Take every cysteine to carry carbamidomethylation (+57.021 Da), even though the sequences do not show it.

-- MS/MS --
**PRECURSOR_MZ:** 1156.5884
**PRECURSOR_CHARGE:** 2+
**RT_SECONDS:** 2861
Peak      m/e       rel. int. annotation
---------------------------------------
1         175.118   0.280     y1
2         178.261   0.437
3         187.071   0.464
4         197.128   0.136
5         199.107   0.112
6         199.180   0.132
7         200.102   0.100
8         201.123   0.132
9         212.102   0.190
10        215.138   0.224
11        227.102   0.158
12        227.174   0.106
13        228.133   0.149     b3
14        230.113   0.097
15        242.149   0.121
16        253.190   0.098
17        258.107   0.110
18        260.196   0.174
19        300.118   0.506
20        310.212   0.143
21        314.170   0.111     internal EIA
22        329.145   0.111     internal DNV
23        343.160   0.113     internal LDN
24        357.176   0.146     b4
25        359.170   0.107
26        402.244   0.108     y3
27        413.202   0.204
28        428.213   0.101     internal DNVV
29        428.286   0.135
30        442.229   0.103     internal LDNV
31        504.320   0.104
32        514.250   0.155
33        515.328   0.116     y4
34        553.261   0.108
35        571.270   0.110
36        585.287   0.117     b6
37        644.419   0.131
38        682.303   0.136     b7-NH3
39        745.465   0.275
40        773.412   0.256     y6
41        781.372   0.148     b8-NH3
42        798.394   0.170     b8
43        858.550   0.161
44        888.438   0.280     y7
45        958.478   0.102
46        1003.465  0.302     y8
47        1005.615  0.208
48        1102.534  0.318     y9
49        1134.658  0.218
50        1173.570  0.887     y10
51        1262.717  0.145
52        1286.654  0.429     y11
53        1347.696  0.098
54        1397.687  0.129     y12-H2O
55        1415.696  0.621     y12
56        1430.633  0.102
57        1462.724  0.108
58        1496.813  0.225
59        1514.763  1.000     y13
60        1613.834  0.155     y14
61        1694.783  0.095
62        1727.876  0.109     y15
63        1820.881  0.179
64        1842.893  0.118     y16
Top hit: AGVELDNVVEIAVDDEEIVQR
Confidence: confident, 99%
PTMs: none; Theoretical neutral mass: 2311.1543 Da; Matched intensity: 50%

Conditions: For digestion, trypsin was used. Spectra were acquired by HCD fragmentation; the instrument was Orbitrap Fusion Lumos.